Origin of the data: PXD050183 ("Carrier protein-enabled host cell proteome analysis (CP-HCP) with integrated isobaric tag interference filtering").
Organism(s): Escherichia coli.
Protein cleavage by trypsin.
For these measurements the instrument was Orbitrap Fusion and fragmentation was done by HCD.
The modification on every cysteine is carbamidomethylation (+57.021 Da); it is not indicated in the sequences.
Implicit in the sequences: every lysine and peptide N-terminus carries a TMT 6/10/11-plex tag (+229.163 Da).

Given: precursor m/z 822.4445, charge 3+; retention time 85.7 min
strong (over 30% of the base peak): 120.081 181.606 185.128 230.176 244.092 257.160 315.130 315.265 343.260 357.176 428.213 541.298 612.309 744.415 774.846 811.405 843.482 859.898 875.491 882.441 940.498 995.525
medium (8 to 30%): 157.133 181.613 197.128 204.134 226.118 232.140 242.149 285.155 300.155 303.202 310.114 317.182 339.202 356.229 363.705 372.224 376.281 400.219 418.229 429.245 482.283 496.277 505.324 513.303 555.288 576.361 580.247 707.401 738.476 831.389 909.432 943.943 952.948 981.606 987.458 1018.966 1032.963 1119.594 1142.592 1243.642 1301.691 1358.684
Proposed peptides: {"DVQTAVFEIETQPAMAEK": "90%"}
Theoretical neutral mass: 2464.2925 Da
Mass error: +7.8 ppm
Backbone bonds with an ion: 8 of 17
Protein's organism: Escherichia coli
Observed mass: 2464.312 Da
Order taken from the database: D1-A5, F7-E8, I9-Q12, P13-A14
Explained peaks:
F immonium: 120.081
y1+: 376.281
y6-H2O++: 429.245
y2+: 505.324
y3+: 576.361
y4+: 707.401
b5+: 744.415
b6+: 843.482
y6+: 875.491
b8+: 1119.594